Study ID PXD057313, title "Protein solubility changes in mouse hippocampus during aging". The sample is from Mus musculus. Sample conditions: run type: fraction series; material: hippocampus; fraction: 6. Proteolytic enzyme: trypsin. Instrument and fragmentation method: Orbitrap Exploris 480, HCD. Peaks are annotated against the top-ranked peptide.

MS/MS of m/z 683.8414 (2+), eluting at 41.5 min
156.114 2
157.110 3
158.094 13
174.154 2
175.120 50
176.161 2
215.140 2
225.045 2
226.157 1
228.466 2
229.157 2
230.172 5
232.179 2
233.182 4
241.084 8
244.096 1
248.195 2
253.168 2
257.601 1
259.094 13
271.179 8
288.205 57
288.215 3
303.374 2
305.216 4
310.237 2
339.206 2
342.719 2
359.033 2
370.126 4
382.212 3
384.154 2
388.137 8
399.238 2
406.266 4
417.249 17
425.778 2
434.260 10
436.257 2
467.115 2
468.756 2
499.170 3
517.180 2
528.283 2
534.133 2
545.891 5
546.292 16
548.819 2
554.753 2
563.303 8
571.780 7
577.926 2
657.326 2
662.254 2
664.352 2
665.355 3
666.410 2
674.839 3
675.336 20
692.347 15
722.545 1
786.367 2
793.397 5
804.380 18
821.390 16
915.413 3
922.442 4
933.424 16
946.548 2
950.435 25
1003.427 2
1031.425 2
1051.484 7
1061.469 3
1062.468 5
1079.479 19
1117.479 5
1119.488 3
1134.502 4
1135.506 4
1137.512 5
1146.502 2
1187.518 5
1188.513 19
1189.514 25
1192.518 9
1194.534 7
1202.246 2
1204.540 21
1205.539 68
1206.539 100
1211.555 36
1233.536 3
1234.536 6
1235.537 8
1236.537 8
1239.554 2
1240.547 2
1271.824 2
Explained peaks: y1-18 (157.11) | y1-17 (158.09) | y1 (175.12) | y2-17 (271.18) | y2 (288.21) | whole tag (305.22) | EEE-18 internal (370.13) | EEE internal (388.14) | y3-18 (399.24) | a1 (406.27) | y3 (417.25) | b1 (434.26) | EEEE internal (517.18) | y4-18 (528.28) | y4 (546.29) | b2 (563.30) | y5-18 (657.33) | a3 (664.35) | p-18^2 (674.84) | y5 (675.34) | b3 (692.35) | y6-18 (786.37) | a4 (793.40) | y6 (804.38) | b4 (821.39) | y7-18 (915.41) | a5 (922.44) | y7 (933.42) | b5 (950.44) | a6 (1051.48) | b6-18 (1061.47) | b6 (1079.48)
Assignment: [+304.2071]-EEEEEELR
Conf.: favoured, 80%
Close rivals: [+304.2071]-EEEEEEIR - outside chance, 20%
The sequence fits with Ile and with Leu.
Observed mass: 1365.668 Da